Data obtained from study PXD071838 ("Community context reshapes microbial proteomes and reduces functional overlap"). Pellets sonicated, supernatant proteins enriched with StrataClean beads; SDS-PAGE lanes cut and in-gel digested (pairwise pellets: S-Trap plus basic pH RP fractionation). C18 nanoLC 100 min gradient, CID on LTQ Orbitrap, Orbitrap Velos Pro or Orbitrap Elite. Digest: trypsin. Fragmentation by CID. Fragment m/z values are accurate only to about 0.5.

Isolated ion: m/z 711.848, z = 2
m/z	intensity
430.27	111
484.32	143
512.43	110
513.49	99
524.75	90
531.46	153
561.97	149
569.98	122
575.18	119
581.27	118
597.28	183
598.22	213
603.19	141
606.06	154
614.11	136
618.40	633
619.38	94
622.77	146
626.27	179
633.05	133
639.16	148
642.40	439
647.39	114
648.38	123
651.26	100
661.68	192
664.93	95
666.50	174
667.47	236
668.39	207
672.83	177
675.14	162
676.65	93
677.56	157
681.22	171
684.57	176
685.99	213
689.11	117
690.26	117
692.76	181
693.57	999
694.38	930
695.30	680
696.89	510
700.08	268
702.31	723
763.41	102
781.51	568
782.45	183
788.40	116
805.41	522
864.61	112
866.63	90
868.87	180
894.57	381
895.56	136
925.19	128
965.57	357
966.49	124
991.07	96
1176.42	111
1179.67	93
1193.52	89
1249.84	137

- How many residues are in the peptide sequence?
  Length: 13 residues.

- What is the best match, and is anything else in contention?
  1. AAEDAALYSEQVR (99%)

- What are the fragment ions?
  618.40 y5, 781.51 y6, 805.41 b8, 642.40 b7, 894.57 y7, 965.57 y8, 782.45 y6 M+1, 531.46 y4, 895.56 y7 M+1, 966.49 y8 M+1, 430.27 a5, 763.41 y6-H2O, 619.38 y5 M+1, 676.65 y12^2